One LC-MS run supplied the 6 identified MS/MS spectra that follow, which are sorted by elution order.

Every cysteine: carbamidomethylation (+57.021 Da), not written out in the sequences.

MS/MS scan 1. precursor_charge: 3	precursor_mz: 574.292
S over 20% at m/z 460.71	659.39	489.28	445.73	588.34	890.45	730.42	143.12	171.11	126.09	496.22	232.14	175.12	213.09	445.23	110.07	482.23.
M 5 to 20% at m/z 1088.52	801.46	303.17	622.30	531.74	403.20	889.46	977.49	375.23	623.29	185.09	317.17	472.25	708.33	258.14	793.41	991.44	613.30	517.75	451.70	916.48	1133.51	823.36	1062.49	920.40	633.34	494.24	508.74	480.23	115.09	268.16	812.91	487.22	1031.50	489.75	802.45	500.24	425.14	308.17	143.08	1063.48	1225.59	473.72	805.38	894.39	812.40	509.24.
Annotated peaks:
y(1)	175.12
y(3)	375.23
y(4)	489.28
y(5)	588.34
y(6)	659.39
y(7)	730.42
y(8)	801.46
y(9)	916.48
y(10)	1031.50
y(11)	1088.52
y(12)	1225.59
y(12)++	613.30
y(15)++	812.40
b(2)	213.09
b(5)	633.34
b(5)++	317.17
b(7)	805.38
b(7)++	403.20
b(8)	920.40
b(8)++	460.71
b(9)	991.44
b(9)++	496.22
b(10)	1062.49
b(10)++	531.74
b(11)	1133.51
y(4)-NH3	472.25
b(5)-H2O++	308.17
b(8)-H2O++	451.70
b(9)-H2O++	487.22
b(14)-H2O++	708.33
a(2)	185.09
AA-CO internal	115.09
AA internal	143.08
AV internal	171.11
HGDD internal	425.14
H immonium	110.07
K(ac)-NH3 immonium	126.09
K(ac) immonium	143.12
y(15)++ iso1	812.91
Peptide matches:
1. PDLK(ac)HGDDAAAVNSLR (99%)
Explained intensity: 69%
From protein: MarR-family protein (SCO4336, Q9KXM1)
Measured neutral mass: 1719.854 Da

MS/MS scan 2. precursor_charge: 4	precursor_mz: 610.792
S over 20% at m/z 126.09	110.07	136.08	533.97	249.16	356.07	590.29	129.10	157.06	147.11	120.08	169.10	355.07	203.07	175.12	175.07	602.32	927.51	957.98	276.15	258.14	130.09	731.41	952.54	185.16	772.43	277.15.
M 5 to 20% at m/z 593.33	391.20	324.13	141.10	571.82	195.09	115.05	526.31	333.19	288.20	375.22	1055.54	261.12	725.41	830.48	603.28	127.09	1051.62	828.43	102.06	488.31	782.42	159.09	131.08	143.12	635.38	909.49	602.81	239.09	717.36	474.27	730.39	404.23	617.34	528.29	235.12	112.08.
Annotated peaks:
y(1)	147.11
y(2)	276.15
y(3)	375.22
y(4)	488.31
y(5)	635.38
y(9)	1055.54
y(12)++	730.39
y(17)++	957.98
b(2)	203.07
y(1)-H2O	129.10
y(1)-NH3	130.09
y(2)-H2O	258.14
a(2)	175.07
EGH internal	324.13
E immonium	102.06
H immonium	110.07
F immonium	120.08
K(ac)-NH3 immonium	126.09
K(ac) immonium	143.12
Peptide matches:
1. SDEGHPEGTAPHK(ac)SMTTFLVEK (90%)
Explained intensity: 37%
From protein: Acyl-CoA dehydrogenase (SCO6469, Q9ZBK5)
Measured neutral mass: 2439.139 Da

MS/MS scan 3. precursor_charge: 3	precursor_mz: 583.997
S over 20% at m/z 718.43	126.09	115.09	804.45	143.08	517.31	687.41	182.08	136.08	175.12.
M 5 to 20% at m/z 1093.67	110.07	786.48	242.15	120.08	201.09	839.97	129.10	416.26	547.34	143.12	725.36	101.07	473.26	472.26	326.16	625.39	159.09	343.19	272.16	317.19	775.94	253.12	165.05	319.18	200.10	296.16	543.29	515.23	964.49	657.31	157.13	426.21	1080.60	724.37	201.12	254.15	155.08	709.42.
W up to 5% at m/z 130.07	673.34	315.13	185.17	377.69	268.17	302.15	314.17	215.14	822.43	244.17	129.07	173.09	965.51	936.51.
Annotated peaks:
y(1)	175.12
y(3)	317.19
y(4)	416.26
y(5)	517.31
y(6)	687.41
y(7)	786.48
y(10)	1093.67
y(10)++	547.34
y(11)++	625.39
y(12)++	718.43
y(13)++	775.94
y(14)++	804.45
y(15)++	839.97
b(2)	143.08
b(3)	200.10
b(4)	315.13
b(6)	657.31
b(7)++	377.69
b(8)++	426.21
y(12)-H2O++	709.42
a(2)	115.09
AG-CO internal	101.07
AG internal	129.07
TV internal	201.12
VAA internal	242.15
WR internal	343.19
K(ac)-NH3 immonium	126.09
K(ac) immonium	143.12
W immonium	159.09
Peptide matches:
1. AAGDWRPPIVK(ac)TVAAR (99%)
Explained intensity: 69%
From protein: Transport system kinase (SCO5400, Q9L2C0)
Measured neutral mass: 1748.969 Da

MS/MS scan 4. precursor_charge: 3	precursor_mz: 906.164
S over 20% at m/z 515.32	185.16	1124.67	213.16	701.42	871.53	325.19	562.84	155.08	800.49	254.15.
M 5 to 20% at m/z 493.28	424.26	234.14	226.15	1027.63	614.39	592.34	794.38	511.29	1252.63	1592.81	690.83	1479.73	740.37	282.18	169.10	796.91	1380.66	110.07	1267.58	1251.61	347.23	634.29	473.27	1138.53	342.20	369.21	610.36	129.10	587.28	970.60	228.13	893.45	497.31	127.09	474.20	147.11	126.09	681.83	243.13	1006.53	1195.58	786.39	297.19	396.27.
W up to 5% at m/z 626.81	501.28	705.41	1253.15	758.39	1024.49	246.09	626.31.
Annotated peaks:
y(1)	147.11
y(2)	234.14
y(3)	347.23
y(5)	515.32
y(6)	614.39
y(7)	701.42
y(8)	800.49
y(9)	871.53
y(10)	970.60
y(12)	1124.67
y(12)++	562.84
b(2)	213.16
b(3)	342.20
b(6)	587.28
b(11)	1195.58
b(12)++	626.81
b(14)	1479.73
b(14)++	740.37
b(15)	1592.81
b(15)++	796.91
y(1)-H2O	129.10
y(5)-H2O	497.31
a(2)	185.16
PG-CO internal	127.09
PG internal	155.08
PA internal	169.10
K(ac)G internal	228.13
IE internal	243.13
GGM internal	246.09
PGV internal	254.15
PAL internal	282.18
NLP internal	325.19
PALS internal	369.21
PGVAV internal	424.26
PGVAVS internal	511.29
H immonium	110.07
K(ac)-NH3 immonium	126.09
Peptide matches:
1. VIEGGMVSDHK(ac)GLNLPGVAVSVPALSK (99%)
Explained intensity: 77%
From protein: Pyruvate kinase (pyk1, Q9S2I9)
Measured neutral mass: 2715.470 Da

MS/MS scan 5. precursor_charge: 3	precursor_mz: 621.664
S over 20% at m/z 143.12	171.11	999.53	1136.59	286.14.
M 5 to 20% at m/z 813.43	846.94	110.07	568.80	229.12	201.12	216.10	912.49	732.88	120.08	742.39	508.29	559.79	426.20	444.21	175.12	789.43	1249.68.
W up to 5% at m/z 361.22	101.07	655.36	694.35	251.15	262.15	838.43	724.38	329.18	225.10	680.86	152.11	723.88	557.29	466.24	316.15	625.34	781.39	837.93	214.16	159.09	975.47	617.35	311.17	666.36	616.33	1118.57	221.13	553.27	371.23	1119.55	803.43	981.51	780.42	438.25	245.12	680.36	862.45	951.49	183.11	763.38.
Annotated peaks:
y(1)	175.12
y(2)	262.15
y(3)	361.22
y(4)	508.29
y(5)	655.36
y(6)	742.39
y(7)	813.43
y(8)	912.49
y(9)	999.53
y(10)	1136.59
y(10)++	568.80
y(11)	1249.68
y(11)++	625.34
y(13)++	732.88
y(14)++	789.43
y(15)++	846.94
b(2)	171.11
b(3)	286.14
b(9)	951.49
y(2)-NH3	245.12
y(6)-H2O	724.38
y(10)-H2O	1118.57
y(10)-NH3	1119.55
y(10)-H2O++	559.79
y(11)-H2O++	616.33
y(12)-H2O++	680.36
y(12)-NH3++	680.86
y(13)-H2O++	723.88
y(14)-H2O++	780.42
y(15)-H2O++	837.93
y(15)-NH3++	838.43
a(2)	143.12
LS-H2O internal	183.11
LS internal	201.12
SQ internal	216.10
HS internal	225.10
LD internal	229.12
IH internal	251.15
LSQ-H2O internal	311.17
DLS internal	316.15
LSQ internal	329.18
DLSQ internal	444.21
SQIH internal	466.24
Q immonium	101.07
H immonium	110.07
F immonium	120.08
Peptide matches:
1. GLDLSQIHSVASFFVSR (99%)
Explained intensity: 91%
From protein: Transaldolase 2 (tal2, Q9XAC0)
Measured neutral mass: 1861.970 Da

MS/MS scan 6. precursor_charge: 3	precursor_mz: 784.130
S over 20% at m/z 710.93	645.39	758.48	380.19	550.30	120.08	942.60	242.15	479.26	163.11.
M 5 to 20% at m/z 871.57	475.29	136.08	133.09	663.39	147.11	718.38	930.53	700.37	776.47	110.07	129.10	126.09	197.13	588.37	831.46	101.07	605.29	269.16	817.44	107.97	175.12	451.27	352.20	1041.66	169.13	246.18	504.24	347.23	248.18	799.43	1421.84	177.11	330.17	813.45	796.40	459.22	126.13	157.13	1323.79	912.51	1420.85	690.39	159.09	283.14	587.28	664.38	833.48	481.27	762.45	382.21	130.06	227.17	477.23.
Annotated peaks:
y(1)	147.11
y(2)	246.18
y(3)	347.23
y(5)	475.29
y(6)	588.37
y(7)	645.39
y(8)	758.48
y(9)	871.57
y(10)	942.60
y(11)	1041.66
y(14)	1323.79
y(15)	1420.85
y(15)++	710.93
b(3)	242.15
b(5)	504.24
b(6)	605.29
b(7)	718.38
b(8)	831.46
b(9)	930.53
y(1)-H2O	129.10
b(6)-H2O	587.28
b(7)-H2O	700.37
b(8)-H2O	813.45
b(9)-H2O	912.51
a(2)	101.07
VP-CO internal	169.13
VP internal	197.13
II internal	227.17
PGQ internal	283.14
DTI internal	330.17
PPGQ internal	380.19
PGQV internal	382.21
PPGQV internal	479.26
PPGQVA internal	550.30
F immonium	120.08
y(15) iso1	1421.84
Peptide matches:
1. GALFDTIIVPPGQVAILGIGATVK (99%)
Explained intensity: 71%
From protein: Dihydrolipoamide acetyltransferase component of pyruvate dehydrogenase complex (sucB, Q9S2Q5)
Measured neutral mass: 2349.368 Da

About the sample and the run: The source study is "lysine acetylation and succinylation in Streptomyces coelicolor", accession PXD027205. Sample origin: Streptomyces coelicolor. The study maps lysine acetylation and succinylation in Streptomyces coelicolor and tests how deleting the sirtuin-type deacylases CobB1 and CobB2 changes them. Wild type was profiled for the acetylome, and wild type, ∆SccobB1 and ∆SccobB2 were quantified in three biological replicates after antibody enrichment of acetylated or succinylated peptides. Mycelium from TSB with 50 mM glucose was lysed in urea buffer with deacetylase inhibitors, TCA-precipitated and trypsin-digested. Acetyl- or succinyl-lysine peptides were enriched with antibody beads and run by nanoLC-MS/MS, data-dependent top 20, on a Q Exactive Orbitrap. Protein digestion was performed with trypsin. Note that the data were acquired on Q Exactive HF-X with HCD fragmentation.